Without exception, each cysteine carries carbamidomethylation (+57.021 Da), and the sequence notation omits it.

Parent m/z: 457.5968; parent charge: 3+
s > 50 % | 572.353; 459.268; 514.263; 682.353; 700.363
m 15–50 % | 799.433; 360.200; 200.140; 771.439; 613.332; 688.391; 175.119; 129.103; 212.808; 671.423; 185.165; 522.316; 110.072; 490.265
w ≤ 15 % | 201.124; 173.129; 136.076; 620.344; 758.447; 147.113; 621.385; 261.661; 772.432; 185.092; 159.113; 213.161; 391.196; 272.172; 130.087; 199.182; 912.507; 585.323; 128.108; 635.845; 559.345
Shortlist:
1) RIEDVSVLVNAR: 99%
Modified residues: none; Chemical formula: C58H103N19O19; Matched intensity: 64%; Cleavages seen: 7 of 11; Source protein: Venom phosphodiesterase CdcPDE (LOC100536156, A0AC58HZM9); Organism: Danio rerio; Neutral mass: 1369.769 Da; Residues the ladder does not order: R1-D4, N10-A11
Fragment annotation: 175.119 y1, 360.200 y3, 459.268 y4, 572.353 y5, 671.423 y6, 758.447 y7, 514.263 b4, 613.332 b5, 700.363 b6, 799.433 b7, 682.353 b6-H2O, 771.439 a7, 185.165 int VL-CO, 213.161 int VL

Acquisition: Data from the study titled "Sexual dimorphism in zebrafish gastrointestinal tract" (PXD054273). Taxon: Danio rerio. Recorded for this sample: material: gastrointestinal tract. The proteins underwent trypsin digestion. MS/MS on Q Exactive HF, fragmentation by HCD.